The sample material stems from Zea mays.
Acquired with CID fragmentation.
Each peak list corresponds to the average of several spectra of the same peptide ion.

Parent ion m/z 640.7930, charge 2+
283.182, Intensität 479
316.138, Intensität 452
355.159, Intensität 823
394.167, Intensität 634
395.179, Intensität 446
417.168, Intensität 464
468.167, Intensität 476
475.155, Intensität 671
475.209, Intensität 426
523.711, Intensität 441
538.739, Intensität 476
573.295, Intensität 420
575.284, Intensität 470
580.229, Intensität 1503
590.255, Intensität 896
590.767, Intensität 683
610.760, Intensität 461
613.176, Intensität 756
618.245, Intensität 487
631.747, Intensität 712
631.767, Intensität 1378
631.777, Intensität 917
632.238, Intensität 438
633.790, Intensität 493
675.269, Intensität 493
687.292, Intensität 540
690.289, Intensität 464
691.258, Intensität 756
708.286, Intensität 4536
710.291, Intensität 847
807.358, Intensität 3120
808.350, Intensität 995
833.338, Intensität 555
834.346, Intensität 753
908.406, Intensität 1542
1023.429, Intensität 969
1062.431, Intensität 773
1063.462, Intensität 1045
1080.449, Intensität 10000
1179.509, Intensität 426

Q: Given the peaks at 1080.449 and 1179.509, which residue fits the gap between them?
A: Peak-to-peak difference 99.060; matches valine (V), residue mass 99.068.

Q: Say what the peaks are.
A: 394.167 y3 +C[Carbamidomethyl]SK | 580.229 y5 +DA | 708.286 y6 +Q | 807.358 y7 +V | 908.406 y8 +T | 1023.429 y9 +D | 1080.449 y10 +G | 1179.509 y11 +V | 590.255 y11++ | 690.289 y6-H2O | 691.258 y6-NH3 | 395.179 y7-H2O++ | 1062.431 y10-H2O | 355.159 b4-H2O | 631.777 parent-H2O++ | 475.155 int QDAC[Carbamidomethyl] | 590.767 y11++ M+1 | 808.350 y7 M+1

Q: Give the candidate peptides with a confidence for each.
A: TVGDTVQDAC[Carbamidomethyl]SK
ID confidence: high

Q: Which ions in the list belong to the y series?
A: y3, y5, y6, y7, y8, y9, y10 and y11.

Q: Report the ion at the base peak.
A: The peak at m/z 1080.449 comes from y10, that is, the last 10 residues (GDTVQDACSK), charge 1+.